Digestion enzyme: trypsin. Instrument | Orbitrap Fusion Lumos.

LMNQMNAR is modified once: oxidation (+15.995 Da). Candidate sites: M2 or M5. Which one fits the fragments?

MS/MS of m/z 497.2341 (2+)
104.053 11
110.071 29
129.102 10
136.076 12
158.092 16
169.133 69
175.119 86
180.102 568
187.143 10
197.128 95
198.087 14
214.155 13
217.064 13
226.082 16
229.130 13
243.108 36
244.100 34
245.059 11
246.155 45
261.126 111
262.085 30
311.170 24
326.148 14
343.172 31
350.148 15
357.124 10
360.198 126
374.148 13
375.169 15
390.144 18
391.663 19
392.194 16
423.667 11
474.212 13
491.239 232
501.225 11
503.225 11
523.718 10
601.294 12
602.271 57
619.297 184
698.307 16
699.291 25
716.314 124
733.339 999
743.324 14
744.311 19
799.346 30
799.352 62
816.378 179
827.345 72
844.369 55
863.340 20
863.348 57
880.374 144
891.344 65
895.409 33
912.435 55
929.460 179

Fits M2, not M5: y4 at 491.239, y5 at 619.297 and y6 at 733.339. The site is M2, and the peptide is written LM[+15.9949]NQMNAR.

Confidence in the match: very strong
Ion assignments: 104.053 imm M, 158.092 y1-NH3, 175.119 y1, 197.128 b2-CH4SO, 229.130 y2-NH3, 243.108 internal NQ, 246.155 y2, 261.126 b2, 262.085 internal M[+15.9949]N, 311.170 b3-CH4SO, 343.172 y3-NH3, 360.198 y3, 374.148 internal NQM, 375.169 b3, 390.144 internal M[+15.9949]NQ, 474.212 y4-NH3, 491.239 y4, 503.225 b4, 602.271 y5-NH3, 619.297 y5, 716.314 y6-NH3, 733.339 y6, 816.378 y7-CH4SO, 863.348 y7-NH3, 880.374 y7